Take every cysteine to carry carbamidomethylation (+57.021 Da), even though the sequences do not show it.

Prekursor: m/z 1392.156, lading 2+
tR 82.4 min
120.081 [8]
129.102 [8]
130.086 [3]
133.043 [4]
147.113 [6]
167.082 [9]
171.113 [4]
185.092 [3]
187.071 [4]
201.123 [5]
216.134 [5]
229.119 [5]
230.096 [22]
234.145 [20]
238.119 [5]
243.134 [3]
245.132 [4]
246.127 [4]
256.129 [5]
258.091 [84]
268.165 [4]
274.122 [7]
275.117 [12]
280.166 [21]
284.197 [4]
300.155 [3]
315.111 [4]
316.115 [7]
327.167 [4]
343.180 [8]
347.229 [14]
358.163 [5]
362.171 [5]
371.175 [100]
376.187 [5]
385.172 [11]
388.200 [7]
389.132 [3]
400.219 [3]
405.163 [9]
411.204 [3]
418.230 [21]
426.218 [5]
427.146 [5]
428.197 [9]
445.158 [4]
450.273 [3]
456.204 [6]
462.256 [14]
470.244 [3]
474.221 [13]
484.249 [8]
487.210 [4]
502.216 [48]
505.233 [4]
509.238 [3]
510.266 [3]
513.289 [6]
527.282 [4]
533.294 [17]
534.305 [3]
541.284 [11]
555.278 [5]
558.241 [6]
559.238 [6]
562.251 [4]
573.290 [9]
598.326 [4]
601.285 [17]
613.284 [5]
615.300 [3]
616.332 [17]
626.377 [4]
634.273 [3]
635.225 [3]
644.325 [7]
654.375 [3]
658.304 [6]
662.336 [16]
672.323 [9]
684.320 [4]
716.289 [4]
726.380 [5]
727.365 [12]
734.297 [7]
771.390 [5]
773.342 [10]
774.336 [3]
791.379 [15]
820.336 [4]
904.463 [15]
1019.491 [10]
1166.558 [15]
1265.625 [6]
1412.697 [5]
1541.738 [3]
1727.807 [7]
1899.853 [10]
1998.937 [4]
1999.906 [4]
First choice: IGIPCLMVGDGEEFVFDIEEADLSK
Estimated confidence: 0.90
Modifications: only the fixed ones
Elemental formula: C123H191N27O42S2
Theoretical neutral mass: 2782.3081 Da
Bonds covered: 19 of 24
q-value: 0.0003
Protein's organism: Treponema denticola
Measured neutral mass: 2782.297 Da
Order taken from the database: I1-G2, P4-C5, L6-M7, G9-D10, G11-E12
Matched peaks: 120.081 immonium F, 129.102 y1-H2O, 130.086 y1-NH3, 133.043 immonium C(cam), 147.113 y1, 171.113 b2, 216.134 y2-H2O, 234.145 y2, 268.165 internal-GIP, 284.197 b3, 300.155 internal-ADL, 316.115 internal-GEE, 347.229 y3, 358.163 internal-DIE, 362.171 internal-VFD, 371.175 internal-IPC, 376.187 internal-EFV, 405.163 internal-CLM, 428.197 internal-GIPC, 445.158 internal-EEAD, 462.256 y4, 502.216 internal-PCLM, 505.233 internal-EEFV, 509.238 internal-FVFD, 513.289 a5, 533.294 y5, 541.284 b5, 601.285 internal-PCLMV, 644.325 y6-H2O, 658.304 internal-PCLMVG, 662.336 y6, 791.379 y7, 904.463 y8, 1019.491 y9, 1166.558 y10, 1265.625 y11, 1412.697 y12, 1541.738 y13, 1727.807 y15, 1899.853 y17, 1998.937 y18

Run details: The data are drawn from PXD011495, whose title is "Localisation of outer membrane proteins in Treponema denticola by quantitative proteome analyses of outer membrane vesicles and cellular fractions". The biological source of the sample is Treponema denticola ATCC 35405. The sample: strain: ATCC 35405. Cleaved with trypsin. MS instrument: Q Exactive | fragmentation: HCD.